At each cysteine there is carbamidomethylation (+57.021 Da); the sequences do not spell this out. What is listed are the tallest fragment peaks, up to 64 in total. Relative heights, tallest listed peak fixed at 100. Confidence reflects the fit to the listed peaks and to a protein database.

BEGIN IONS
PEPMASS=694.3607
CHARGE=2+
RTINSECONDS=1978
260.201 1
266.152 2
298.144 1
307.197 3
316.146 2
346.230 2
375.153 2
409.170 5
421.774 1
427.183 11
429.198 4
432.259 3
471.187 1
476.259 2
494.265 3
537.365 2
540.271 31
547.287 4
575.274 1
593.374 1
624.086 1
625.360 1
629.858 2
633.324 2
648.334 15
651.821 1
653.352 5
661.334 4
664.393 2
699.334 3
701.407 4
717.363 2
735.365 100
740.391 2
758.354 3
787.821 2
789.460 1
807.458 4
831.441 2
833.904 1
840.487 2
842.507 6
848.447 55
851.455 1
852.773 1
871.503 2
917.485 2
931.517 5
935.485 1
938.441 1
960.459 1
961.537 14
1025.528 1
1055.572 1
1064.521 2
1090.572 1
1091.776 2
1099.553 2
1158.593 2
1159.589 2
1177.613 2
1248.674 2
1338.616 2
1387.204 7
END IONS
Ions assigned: 298.144 is b3, 375.153 is int. TDSA, 409.170 is b4-H2O, 427.183 is b4, 432.259 is y4, 540.271 is b5, 547.287 is y5, 625.360 is a6, 648.334 is y6, 653.352 is b6, 717.363 is y7-H2O, 735.365 is y7, 740.391 is b7, 831.441 is y8-NH3, 848.447 is y8, 938.441 is b9-H2O, 961.537 is y9, 1090.572 is y10, 1159.589 is y11-H2O, 1177.613 is y11
Potential peptides: {"(pyro)-QVSELISTDSAVR": "secure, 99%"}
PTMs: cyclisation to pyroglutamate on the N-terminus; Calculated monoisotopic mass: 1386.6991 Da; Precursor mass error: +5.6 ppm; Intensity explained: 72%; Order taken from the database: Q1-V2, S10-R13

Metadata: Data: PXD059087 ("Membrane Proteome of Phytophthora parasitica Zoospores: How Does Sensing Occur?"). organism=Phytophthora nicotianae. Flagella and cell bodies separated, membrane proteins enriched (Mem-PER kit), SDS-PAGE gel bands trypsin-digested, C18 desalted; nanoElute C18 Aurora column, timsTOF Pro, positive DDA-PASEF, PEAKS label-free quantification. The sample: material: zoospore flagella membrane fraction; time: zoospore stage; medium: V8 liquid medium, then 2% water agar for 7 days, zoospores released in water; extract: membrane-enriched (Mem-PER), SDS-PAGE gel band in-gel tryptic digest. Protease used: trypsin. Note that the instrument was timsTOF Pro.